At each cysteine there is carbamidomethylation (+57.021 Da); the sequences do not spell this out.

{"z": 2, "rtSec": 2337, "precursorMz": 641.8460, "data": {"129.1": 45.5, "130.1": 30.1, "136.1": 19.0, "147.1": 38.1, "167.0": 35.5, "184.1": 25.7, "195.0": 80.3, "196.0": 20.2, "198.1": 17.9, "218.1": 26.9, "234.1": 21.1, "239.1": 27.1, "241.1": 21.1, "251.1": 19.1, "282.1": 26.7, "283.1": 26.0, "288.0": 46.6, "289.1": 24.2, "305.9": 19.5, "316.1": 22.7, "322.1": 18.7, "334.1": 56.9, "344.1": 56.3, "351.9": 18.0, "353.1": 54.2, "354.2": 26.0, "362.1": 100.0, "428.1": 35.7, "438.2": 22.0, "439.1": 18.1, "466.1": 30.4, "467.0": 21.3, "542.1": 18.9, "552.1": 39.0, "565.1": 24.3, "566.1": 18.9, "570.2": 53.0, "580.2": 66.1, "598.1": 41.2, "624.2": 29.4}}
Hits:
- HGSALVAAGTEAAK, 0.99
Mods: none
Molecular formula: C54H91N17O19
Monoisotopic mass: 1281.6677 Da
Precursor error: +7.6 ppm
Explained intensity: 30%
Bond coverage: 8 of 13
Measured neutral mass: 1281.677 Da
Order not fixed by the main ion series: H1-G2, A7-E11
Peak identities: {"b(2)+": 195.0, "b(4)+": 353.1, "y(1)-H2O+": 129.1, "y(1)+": 147.1, "a(2)+": 167.0, "b(5)+": 466.1, "y(2)+": 218.1, "b(3)+": 282.1, "b(6)+": 565.1, "y(3)+": 289.1, "a(5)+": 438.2}

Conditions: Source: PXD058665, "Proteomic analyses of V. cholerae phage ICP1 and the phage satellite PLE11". The study's record names Vibrio cholerae O1 biovar El Tor str. N16961 and Vibrio phage ICP1_2006_E. Enzyme: trypsin. The mass spectrometer used was Orbitrap Fusion Lumos, with HCD as the fragmentation method. Expect fragment mass errors of up to 0.5 m/z.